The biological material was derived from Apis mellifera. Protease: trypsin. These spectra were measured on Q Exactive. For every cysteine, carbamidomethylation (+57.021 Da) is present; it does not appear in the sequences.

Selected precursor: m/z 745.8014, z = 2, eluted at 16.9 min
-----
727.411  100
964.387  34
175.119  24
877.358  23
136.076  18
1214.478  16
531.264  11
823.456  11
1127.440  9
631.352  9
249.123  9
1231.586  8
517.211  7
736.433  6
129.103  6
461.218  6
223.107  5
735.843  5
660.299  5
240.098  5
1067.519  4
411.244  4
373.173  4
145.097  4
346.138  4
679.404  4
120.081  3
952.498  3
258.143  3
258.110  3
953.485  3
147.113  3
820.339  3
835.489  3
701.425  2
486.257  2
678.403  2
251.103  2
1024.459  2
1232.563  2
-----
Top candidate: EFSYSGCEGNANR
Confidence in the match: near certain
Intensity explained: 44%
Cleavages seen: 8 of 12
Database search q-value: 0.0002
Protein: Papilin isoform X2 (LOC413021, A0A7M7GU10)
Location: 2212-2224
Residues the ladder does not order: E1-F2, G9-N12
Identified fragments:
-----
727.411  100 "none"
964.387  34 "y9"
175.119  24 "y1"
877.358  23 "y8"
136.076  18 "immonium Y"
1214.478  16 "y11"
531.264  11 "y5"
823.456  11 "none"
1127.440  9 "y10"
631.352  9 "none"
249.123  9 "a2"
1231.586  8 "none"
517.211  7 "none"
736.433  6 "none"
129.103  6 "none"
461.218  6 "none"
223.107  5 "int SY-CO"
735.843  5 "none"
660.299  5 "y6"
240.098  5 "none"
1067.519  4 "none"
411.244  4 "none"
373.173  4 "none"
145.097  4 "none"
346.138  4 "b3-H2O"
679.404  4 "none"
120.081  3 "immonium F"
952.498  3 "none"
258.143  3 "none"
258.110  3 "none"
953.485  3 "none"
147.113  3 "none"
820.339  3 "y7"
835.489  3 "none"
701.425  2 "none"
486.257  2 "none"
678.403  2 "none"
251.103  2 "int SY"
1024.459  2 "none"
1232.563  2 "none"
-----